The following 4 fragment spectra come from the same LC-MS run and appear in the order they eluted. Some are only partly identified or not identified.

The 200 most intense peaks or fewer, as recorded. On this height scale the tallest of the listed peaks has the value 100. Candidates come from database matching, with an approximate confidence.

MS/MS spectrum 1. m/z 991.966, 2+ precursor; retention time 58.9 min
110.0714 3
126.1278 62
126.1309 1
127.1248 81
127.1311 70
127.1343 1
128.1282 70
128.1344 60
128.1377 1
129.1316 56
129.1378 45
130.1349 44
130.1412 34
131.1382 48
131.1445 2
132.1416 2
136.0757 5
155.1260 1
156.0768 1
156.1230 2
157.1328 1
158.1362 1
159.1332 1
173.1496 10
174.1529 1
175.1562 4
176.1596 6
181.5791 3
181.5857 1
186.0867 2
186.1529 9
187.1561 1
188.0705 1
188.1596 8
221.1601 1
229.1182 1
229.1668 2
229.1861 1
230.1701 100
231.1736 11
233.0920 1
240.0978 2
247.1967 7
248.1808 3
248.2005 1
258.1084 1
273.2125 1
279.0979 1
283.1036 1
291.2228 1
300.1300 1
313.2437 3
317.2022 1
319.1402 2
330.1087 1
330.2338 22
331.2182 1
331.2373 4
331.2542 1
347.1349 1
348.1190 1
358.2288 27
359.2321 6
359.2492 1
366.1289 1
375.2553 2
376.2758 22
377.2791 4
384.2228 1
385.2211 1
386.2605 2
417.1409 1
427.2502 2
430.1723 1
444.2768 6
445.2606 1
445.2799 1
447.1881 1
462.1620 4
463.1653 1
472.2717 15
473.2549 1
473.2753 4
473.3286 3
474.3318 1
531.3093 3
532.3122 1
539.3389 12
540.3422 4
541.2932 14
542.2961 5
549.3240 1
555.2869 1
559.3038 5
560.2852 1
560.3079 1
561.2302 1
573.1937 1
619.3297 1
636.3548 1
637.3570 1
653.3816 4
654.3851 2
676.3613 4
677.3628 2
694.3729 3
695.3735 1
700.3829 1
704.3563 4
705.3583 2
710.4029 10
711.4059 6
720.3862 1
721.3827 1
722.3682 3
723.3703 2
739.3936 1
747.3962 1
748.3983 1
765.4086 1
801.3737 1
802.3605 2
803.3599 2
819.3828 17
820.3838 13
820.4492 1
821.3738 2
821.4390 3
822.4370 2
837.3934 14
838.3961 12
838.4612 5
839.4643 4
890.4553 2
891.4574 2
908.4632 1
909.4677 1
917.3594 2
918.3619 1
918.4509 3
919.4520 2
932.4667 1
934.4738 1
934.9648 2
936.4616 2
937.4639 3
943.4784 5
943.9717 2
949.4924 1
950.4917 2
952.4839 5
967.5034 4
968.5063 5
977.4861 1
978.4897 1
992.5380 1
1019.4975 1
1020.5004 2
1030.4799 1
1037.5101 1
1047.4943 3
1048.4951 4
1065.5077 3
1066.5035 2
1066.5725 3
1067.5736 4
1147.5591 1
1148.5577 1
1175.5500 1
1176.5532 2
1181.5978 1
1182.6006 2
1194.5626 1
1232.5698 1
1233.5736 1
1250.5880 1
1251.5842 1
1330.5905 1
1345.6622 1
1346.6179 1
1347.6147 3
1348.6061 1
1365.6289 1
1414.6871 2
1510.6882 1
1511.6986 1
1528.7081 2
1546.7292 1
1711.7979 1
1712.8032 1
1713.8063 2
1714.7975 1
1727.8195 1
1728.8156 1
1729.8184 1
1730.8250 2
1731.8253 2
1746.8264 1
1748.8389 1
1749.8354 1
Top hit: (tmt)-QNS(ph)YDVEQGNYK(tmt) - secure
Protein: Protein kinase, putative (PF3D7_0926100, Q8I2P8)
Protein's organism: Plasmodium falciparum
Measured neutral mass: 1981.917 Da
Residues whose order the peaks leave open: S3-Y4
Identified fragments: [(126.1278, "tag reporter"), (126.1309, "tag reporter"), (127.1248, "tag reporter"), (127.1311, "tag reporter"), (127.1343, "tag reporter"), (128.1282, "tag reporter"), (128.1344, "tag reporter"), (128.1377, "tag reporter"), (129.1316, "tag reporter"), (129.1378, "tag reporter"), (130.1349, "tag reporter"), (130.1412, "tag reporter"), (131.1382, "tag reporter"), (131.1445, "tag reporter"), (132.1416, "tag reporter isotope"), (136.0757, "imm. Y"), (230.1701, "tag ion"), (231.1736, "tag ion isotope"), (300.1300, "internal-QGN"), (330.2338, "a(1)"), (331.2373, "a(1) isotope"), (358.2288, "b(1)"), (359.2321, "b(1) isotope"), (359.2492, "y(1)-NH3"), (376.2758, "y(1)"), (377.2791, "y(1) isotope"), (444.2768, "a(2)"), (445.2799, "a(2) isotope"), (472.2717, "b(2)"), (473.2753, "b(2) isotope"), (539.3389, "y(2)"), (540.3422, "y(2) isotope"), (541.2932, "b(3)-H3PO4"), (542.2961, "b(3)-H3PO4 isotope"), (636.3548, "y(3)-NH3"), (637.3570, "y(3)-NH3 isotope"), (653.3816, "y(3)"), (654.3851, "y(3) isotope"), (704.3563, "b(4)-H3PO4"), (705.3583, "b(4)-H3PO4 isotope"), (710.4029, "y(4)"), (711.4059, "y(4) isotope"), (819.3828, "b(5)-H3PO4"), (820.3838, "b(5)-H3PO4 isotope"), (821.4390, "y(5)-NH3"), (822.4370, "y(5)-NH3 isotope"), (838.4612, "y(5)"), (839.4643, "y(5) isotope"), (917.3594, "b(5)"), (918.3619, "b(5) isotope"), (918.4509, "b(6)-H3PO4"), (919.4520, "b(6)-H3PO4 isotope"), (949.4924, "y(6)-H2O"), (967.5034, "y(6)"), (968.5063, "y(6) isotope"), (1047.4943, "b(7)-H3PO4"), (1048.4951, "b(7)-H3PO4 isotope"), (1066.5725, "y(7)"), (1067.5736, "y(7) isotope"), (1175.5500, "b(8)-H3PO4"), (1181.5978, "y(8)"), (1232.5698, "b(9)-H3PO4"), (1233.5736, "b(9)-H3PO4 isotope"), (1346.6179, "b(10)-H3PO4")]

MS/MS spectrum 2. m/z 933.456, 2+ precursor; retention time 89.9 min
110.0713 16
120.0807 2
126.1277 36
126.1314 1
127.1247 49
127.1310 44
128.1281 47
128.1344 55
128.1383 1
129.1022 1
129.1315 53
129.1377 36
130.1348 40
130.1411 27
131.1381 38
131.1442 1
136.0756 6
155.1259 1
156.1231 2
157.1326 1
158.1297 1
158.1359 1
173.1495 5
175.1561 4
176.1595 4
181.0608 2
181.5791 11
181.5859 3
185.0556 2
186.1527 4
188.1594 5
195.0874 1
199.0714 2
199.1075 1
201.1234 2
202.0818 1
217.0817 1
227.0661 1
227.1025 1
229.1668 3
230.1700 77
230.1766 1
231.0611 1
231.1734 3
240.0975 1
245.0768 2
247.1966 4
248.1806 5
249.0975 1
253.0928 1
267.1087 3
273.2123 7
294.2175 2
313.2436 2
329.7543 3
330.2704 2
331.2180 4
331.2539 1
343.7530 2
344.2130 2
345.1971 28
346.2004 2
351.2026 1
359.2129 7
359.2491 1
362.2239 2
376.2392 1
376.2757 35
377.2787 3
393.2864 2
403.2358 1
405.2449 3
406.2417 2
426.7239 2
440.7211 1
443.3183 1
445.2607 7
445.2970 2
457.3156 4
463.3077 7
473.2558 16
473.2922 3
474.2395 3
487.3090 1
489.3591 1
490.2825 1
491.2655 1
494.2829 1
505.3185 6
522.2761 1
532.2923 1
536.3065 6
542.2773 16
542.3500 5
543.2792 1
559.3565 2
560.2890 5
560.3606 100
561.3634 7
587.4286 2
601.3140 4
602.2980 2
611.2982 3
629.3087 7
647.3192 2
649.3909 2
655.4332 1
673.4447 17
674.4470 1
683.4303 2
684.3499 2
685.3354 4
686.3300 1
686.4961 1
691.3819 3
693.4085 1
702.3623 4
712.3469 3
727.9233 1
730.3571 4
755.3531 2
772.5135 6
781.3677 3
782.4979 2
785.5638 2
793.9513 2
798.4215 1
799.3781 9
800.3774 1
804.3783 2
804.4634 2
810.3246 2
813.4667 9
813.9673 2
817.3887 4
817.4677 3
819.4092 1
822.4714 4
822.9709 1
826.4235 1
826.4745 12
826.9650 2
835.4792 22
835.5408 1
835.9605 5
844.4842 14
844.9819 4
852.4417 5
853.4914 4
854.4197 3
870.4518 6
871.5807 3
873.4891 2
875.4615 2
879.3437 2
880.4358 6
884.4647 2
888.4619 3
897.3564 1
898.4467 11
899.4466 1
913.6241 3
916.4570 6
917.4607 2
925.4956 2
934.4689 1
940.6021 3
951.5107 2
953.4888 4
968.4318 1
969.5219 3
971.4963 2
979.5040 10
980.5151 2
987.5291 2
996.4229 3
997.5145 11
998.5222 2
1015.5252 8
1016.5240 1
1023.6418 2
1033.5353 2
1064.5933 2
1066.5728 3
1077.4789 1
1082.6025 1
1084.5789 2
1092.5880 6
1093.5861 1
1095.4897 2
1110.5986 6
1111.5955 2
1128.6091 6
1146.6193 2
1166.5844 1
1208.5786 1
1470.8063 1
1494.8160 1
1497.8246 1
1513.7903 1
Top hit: (tmt)-DQSS(ph)TS(ph)VVIPSK(tmt) - uncertain or (tmt)-DQSST(ph)S(ph)VVIPSK(tmt) - outside chance or (tmt)-DQS(ph)STS(ph)VVIPSK(tmt) - outside chance
Same sequence; the site is what is uncertain.
Protein: Basal complex protein BCP1 (PF3D7_1436200, Q8ILA2)
Protein's organism: Plasmodium falciparum
Measured neutral mass: 1864.897 Da
Identified fragments (first sequence): [(126.1277, "tag reporter"), (126.1314, "tag reporter"), (127.1247, "tag reporter"), (127.1310, "tag reporter"), (128.1281, "tag reporter"), (128.1344, "tag reporter"), (128.1383, "tag reporter"), (129.1315, "tag reporter"), (129.1377, "tag reporter"), (130.1348, "tag reporter"), (130.1411, "tag reporter"), (131.1381, "tag reporter"), (131.1442, "tag reporter"), (230.1700, "tag ion"), (231.1734, "tag ion isotope"), (345.1971, "b(1)"), (346.2004, "b(1) isotope"), (359.2491, "y(1)-NH3"), (376.2757, "y(1)"), (377.2787, "y(1) isotope"), (445.2607, "a(2)"), (445.2970, "y(2)-H2O"), (463.3077, "y(2)"), (473.2558, "b(2)"), (532.2923, "a(3)"), (542.2773, "b(3)-H2O"), (542.3500, "y(3)-H2O"), (543.2792, "b(3)-H2O isotope"), (560.2890, "b(3)"), (560.3606, "y(3)"), (561.3634, "y(3) isotope"), (629.3087, "b(4)-H3PO4"), (655.4332, "y(4)-H2O"), (673.4447, "y(4)"), (674.4470, "y(4) isotope"), (730.3571, "b(5)-H3PO4"), (772.5135, "y(5)"), (810.3246, "b(5)-H2O"), (871.5807, "y(6)"), (884.4647, "prec-H3PO4 2+"), (897.3564, "b(6)-H3PO4"), (940.6021, "y(7)-H3PO4"), (996.4229, "b(7)-H3PO4"), (1095.4897, "b(8)-H3PO4"), (1208.5786, "b(9)-H3PO4")]

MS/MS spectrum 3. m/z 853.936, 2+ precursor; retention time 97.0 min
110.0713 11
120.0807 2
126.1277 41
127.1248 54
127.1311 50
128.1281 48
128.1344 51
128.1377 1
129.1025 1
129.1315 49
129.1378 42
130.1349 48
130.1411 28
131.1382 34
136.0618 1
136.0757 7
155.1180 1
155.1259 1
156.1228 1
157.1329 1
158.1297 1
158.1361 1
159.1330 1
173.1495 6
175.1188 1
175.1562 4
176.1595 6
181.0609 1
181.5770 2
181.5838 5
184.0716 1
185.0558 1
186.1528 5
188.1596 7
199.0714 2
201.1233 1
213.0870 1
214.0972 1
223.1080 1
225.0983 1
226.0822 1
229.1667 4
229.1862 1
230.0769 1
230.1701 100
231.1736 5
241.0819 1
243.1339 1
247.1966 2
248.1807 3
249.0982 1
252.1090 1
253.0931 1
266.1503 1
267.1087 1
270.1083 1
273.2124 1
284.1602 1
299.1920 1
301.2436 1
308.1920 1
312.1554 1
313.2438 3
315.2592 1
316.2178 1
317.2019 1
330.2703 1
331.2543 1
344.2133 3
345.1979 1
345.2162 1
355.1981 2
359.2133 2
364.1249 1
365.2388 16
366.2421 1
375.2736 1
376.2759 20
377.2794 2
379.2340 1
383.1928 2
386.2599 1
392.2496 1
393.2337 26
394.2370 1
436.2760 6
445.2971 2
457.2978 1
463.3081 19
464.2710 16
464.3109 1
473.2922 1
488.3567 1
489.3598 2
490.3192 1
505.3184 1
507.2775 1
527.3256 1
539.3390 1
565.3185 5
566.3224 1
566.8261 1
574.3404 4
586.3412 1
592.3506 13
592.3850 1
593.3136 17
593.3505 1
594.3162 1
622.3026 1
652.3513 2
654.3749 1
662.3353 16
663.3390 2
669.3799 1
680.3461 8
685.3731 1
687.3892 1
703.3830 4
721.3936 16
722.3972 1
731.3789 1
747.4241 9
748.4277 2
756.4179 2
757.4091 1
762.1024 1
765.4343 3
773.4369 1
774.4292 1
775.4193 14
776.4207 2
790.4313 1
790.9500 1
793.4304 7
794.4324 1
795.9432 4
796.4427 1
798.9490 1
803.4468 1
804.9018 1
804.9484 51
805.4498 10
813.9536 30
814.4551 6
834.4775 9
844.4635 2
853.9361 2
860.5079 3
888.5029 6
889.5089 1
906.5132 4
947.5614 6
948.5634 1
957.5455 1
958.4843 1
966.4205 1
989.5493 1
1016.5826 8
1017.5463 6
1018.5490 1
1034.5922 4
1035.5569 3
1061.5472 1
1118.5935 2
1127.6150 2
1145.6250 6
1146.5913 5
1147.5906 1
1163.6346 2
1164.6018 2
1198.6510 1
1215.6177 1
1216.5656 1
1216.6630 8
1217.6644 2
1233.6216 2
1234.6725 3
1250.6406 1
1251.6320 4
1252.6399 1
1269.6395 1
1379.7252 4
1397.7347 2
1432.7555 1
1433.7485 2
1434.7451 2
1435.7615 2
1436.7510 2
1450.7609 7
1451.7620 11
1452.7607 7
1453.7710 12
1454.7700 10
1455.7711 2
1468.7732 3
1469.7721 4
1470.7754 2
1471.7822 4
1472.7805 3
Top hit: (tmt)-YAES(ph)LIEESK(tmt) - secure
Protein: Basal complex transmembrane protein 2 (PF3D7_0704100, C0H4K4)
Protein's organism: Plasmodium falciparum
Measured neutral mass: 1705.857 Da
Residues whose order the peaks leave open: none
Identified fragments: [(126.1277, "tag reporter"), (127.1248, "tag reporter"), (127.1311, "tag reporter"), (128.1281, "tag reporter"), (128.1344, "tag reporter"), (128.1377, "tag reporter"), (129.1315, "tag reporter"), (129.1378, "tag reporter"), (130.1349, "tag reporter"), (130.1411, "tag reporter"), (131.1382, "tag reporter"), (136.0757, "imm. Y"), (230.1701, "tag ion"), (231.1736, "tag ion isotope"), (243.1339, "internal-IE"), (365.2388, "a(1)"), (366.2421, "a(1) isotope"), (376.2759, "y(1)"), (377.2794, "y(1) isotope"), (393.2337, "b(1)"), (394.2370, "b(1) isotope"), (436.2760, "a(2)"), (445.2971, "y(2)-H2O"), (463.3081, "y(2)"), (464.2710, "b(2)"), (464.3109, "y(2) isotope"), (565.3185, "a(3)"), (566.3224, "a(3) isotope"), (574.3404, "y(3)-H2O"), (592.3506, "y(3)"), (593.3136, "b(3)"), (593.3505, "y(3) isotope"), (594.3162, "b(3) isotope"), (622.3026, "y(8) 2+"), (662.3353, "b(4)-H3PO4"), (663.3390, "b(4)-H3PO4 isotope"), (703.3830, "y(4)-H2O"), (721.3936, "y(4)"), (722.3972, "y(4) isotope"), (775.4193, "b(5)-H3PO4"), (776.4207, "b(5)-H3PO4 isotope"), (804.9484, "prec-H3PO4 2+"), (805.4498, "prec-H3PO4 2+ isotope"), (834.4775, "y(5)"), (853.9361, "prec 2+"), (888.5029, "b(6)-H3PO4"), (889.5089, "b(6)-H3PO4 isotope"), (947.5614, "y(6)"), (948.5634, "y(6) isotope"), (1016.5826, "y(7)-H3PO4"), (1017.5463, "b(7)-H3PO4"), (1018.5490, "b(7)-H3PO4 isotope"), (1145.6250, "y(8)-H3PO4"), (1146.5913, "b(8)-H3PO4"), (1147.5906, "b(8)-H3PO4 isotope"), (1216.6630, "y(9)-H3PO4"), (1217.6644, "y(9)-H3PO4 isotope"), (1233.6216, "b(9)-H3PO4")]

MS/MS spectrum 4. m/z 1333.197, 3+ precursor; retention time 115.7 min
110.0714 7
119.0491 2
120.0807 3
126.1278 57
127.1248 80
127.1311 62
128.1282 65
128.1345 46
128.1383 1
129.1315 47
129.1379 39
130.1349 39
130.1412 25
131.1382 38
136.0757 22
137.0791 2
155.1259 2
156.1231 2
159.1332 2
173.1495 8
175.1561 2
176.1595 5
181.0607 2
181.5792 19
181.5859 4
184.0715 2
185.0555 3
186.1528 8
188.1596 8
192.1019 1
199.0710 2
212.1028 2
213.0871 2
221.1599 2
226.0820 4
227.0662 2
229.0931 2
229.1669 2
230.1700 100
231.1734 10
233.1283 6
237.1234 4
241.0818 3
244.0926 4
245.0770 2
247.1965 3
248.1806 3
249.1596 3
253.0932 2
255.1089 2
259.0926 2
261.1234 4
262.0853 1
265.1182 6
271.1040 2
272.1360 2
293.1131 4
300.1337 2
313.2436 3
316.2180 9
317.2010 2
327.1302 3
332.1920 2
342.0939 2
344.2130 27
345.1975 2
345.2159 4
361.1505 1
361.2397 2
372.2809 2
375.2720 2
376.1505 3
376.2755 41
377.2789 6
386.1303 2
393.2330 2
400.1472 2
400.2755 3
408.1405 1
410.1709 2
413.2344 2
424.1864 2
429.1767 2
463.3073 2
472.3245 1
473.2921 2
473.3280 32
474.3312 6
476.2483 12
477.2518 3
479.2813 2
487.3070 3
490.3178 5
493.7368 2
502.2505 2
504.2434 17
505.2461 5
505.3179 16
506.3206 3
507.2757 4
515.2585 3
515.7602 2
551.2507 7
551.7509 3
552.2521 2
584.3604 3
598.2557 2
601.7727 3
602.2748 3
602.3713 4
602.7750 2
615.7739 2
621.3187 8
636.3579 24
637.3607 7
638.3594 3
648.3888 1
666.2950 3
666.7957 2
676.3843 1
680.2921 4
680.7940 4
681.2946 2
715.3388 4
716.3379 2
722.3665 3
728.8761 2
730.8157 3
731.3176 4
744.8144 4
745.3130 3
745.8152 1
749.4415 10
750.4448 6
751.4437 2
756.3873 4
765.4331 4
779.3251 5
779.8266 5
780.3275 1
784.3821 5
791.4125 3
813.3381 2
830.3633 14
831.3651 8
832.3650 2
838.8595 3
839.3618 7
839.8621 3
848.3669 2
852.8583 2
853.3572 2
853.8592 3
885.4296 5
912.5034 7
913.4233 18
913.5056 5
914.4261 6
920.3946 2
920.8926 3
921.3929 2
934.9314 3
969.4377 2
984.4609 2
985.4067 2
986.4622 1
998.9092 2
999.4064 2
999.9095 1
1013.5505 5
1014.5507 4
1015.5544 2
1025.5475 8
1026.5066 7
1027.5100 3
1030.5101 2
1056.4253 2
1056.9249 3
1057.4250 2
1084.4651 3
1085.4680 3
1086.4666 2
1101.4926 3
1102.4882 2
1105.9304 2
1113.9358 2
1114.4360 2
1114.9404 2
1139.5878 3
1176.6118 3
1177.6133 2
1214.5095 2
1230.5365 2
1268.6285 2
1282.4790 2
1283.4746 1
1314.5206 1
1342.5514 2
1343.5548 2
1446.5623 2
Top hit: (tmt)-NC(cam)PNDRDEEES(ph)FYEDDSS(ph)NEYTYIMEK(tmt) - uncertain or (tmt)-NC(cam)PNDRDEEES(ph)FYEDDS(ph)SNEYTYIMEK(tmt) - uncertain
Same sequence; the site is what is uncertain.
Protein: Leucine-rich repeat protein (PF3D7_0612200, C6KSW6)
Protein's organism: Plasmodium falciparum
Measured neutral mass: 3996.569 Da
Identified fragments (first sequence): [(120.0807, "imm. F"), (126.1278, "tag reporter"), (127.1248, "tag reporter"), (127.1311, "tag reporter"), (128.1282, "tag reporter"), (128.1345, "tag reporter"), (128.1383, "tag reporter"), (129.1315, "tag reporter"), (129.1379, "tag reporter"), (130.1349, "tag reporter"), (130.1412, "tag reporter"), (131.1382, "tag reporter"), (136.0757, "imm. Y"), (137.0791, "imm. Y isotope"), (230.1700, "tag ion"), (231.1734, "tag ion isotope"), (316.2180, "a(1)"), (327.1302, "internal-PND"), (344.2130, "b(1)"), (345.2159, "b(1) isotope"), (376.2755, "y(1)"), (377.2789, "y(1) isotope"), (408.1405, "internal-YED"), (476.2483, "a(2)"), (477.2518, "a(2) isotope"), (487.3070, "y(2)-H2O"), (493.7368, "b(6) 2+"), (504.2434, "b(2)"), (505.2461, "b(2) isotope"), (505.3179, "y(2)"), (506.3206, "y(2) isotope"), (507.2757, "y(6) 2+"), (551.2507, "b(7) 2+"), (551.7509, "b(7) 2+ isotope"), (552.2521, "b(7) 2+ 2nd isotope"), (598.2557, "internal-PNDRD"), (615.7739, "b(8) 2+"), (636.3579, "y(3)"), (637.3607, "y(3) isotope"), (638.3594, "y(3) 2nd isotope"), (680.2921, "b(9) 2+"), (680.7940, "b(9) 2+ isotope"), (681.2946, "b(9) 2+ 2nd isotope"), (715.3388, "b(4)"), (716.3379, "b(4) isotope"), (744.8144, "b(10) 2+"), (745.3130, "b(10) 2+ isotope"), (745.8152, "b(10) 2+ 2nd isotope"), (749.4415, "y(4)"), (750.4448, "y(4) isotope"), (751.4437, "y(4) 2nd isotope"), (779.3251, "b(11)-H3PO4 2+"), (779.8266, "b(11)-H3PO4 2+ isotope"), (780.3275, "b(11)-H3PO4 2+ 2nd isotope"), (813.3381, "b(5)-NH3"), (830.3633, "b(5)"), (831.3651, "b(5) isotope"), (832.3650, "b(5) 2nd isotope"), (852.8583, "b(12)-H3PO4 2+"), (853.3572, "b(12)-H3PO4 2+ isotope"), (853.8592, "b(12)-H3PO4 2+ 2nd isotope"), (912.5034, "y(5)"), (913.5056, "y(5) isotope"), (969.4377, "b(6)-NH3"), (986.4622, "b(6)"), (998.9092, "b(14)-H3PO4 2+"), (999.4064, "b(14)-H3PO4 2+ isotope"), (999.9095, "b(14)-H3PO4 2+ 2nd isotope"), (1013.5505, "y(6)"), (1014.5507, "y(6) isotope"), (1015.5544, "y(6) 2nd isotope"), (1056.4253, "b(15)-H3PO4 2+"), (1056.9249, "b(15)-H3PO4 2+ isotope"), (1057.4250, "b(15)-H3PO4 2+ 2nd isotope"), (1084.4651, "b(7)-NH3"), (1085.4680, "b(7)-NH3 isotope"), (1086.4666, "b(7)-NH3 2nd isotope"), (1101.4926, "b(7)"), (1102.4882, "b(7) isotope"), (1113.9358, "b(16)-H3PO4 2+"), (1114.4360, "b(16)-H3PO4 2+ isotope"), (1114.9404, "b(16)-H3PO4 2+ 2nd isotope"), (1176.6118, "y(7)"), (1177.6133, "y(7) isotope"), (1230.5365, "b(8)"), (1342.5514, "b(9)-NH3"), (1343.5548, "b(9)-NH3 isotope")]

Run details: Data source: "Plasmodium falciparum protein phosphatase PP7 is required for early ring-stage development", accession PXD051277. Sample species: Plasmodium falciparum 3D7. Saponin-lysed schizont pellets, urea lysis, LysC/trypsin digestion, TMT10plex labelling and pooling, SMOAC (TiO2 then Fe-NTA) phosphopeptide enrichment, basic reversed-phase fractionation; Orbitrap Eclipse with HCD MS2 or SPS-MS3 acquisition. Experimental condition: strain: 3D7 DiCre PP7-HA:loxP; material: schizonts (saponin-lysed parasite pellet); medium: RPMI 1640 with Albumax II in human erythrocytes; extract: SMOAC phosphopeptide enrichment, basic reversed-phase fractionation; tmt channels: vehicle (DMSO) vs rapamycin-induced PP7 disruption, 5 each; fraction: fraction 4. Proteolysis was carried out with trypsin. Data were collected with HCD fragmentation on Orbitrap Eclipse.